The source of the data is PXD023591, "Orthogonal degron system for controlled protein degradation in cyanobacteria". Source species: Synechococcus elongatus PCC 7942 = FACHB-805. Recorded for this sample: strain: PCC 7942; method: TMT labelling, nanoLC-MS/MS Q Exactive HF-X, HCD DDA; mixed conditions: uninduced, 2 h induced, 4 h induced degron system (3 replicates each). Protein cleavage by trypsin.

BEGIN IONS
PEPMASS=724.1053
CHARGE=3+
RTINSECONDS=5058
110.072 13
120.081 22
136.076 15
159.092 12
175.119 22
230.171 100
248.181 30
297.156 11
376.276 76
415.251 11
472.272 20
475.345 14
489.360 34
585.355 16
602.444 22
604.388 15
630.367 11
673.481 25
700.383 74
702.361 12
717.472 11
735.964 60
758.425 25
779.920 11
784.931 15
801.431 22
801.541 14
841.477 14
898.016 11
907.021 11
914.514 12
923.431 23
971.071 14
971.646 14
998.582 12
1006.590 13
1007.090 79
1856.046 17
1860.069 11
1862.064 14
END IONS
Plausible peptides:
* [TMT6plex]-GGAGIDTLREGLQALLK[TMT6plex]	99%
Modifications: a TMT 6/10/11-plex tag on the N-terminus and a TMT 6/10/11-plex tag on K17
Monoisotopic mass: 2169.2887 Da
Mass error: +2.5 ppm
Backbone bonds with an ion: 12 of 16
From protein: Small ribosomal subunit protein uS3 (rpsC, Q31L13)
Residues: 80-96
Taxon: Synechococcus elongatus
Stretches of unproven order: G1-A3, R9-E10, G11-L12
Peak assignments: {"y1": 376.28, "y2": 489.36, "y3": 602.44, "y4": 673.48, "y5": 801.54, "y7": 971.65, "y11²⁺": 735.96, "b3": 415.25, "b4": 472.27, "b5": 585.36, "b6": 700.38, "b7": 801.43, "b8": 914.51, "b14²⁺": 784.93, "b15²⁺": 841.48, "b16²⁺": 898.02, "whole tag": 230.17}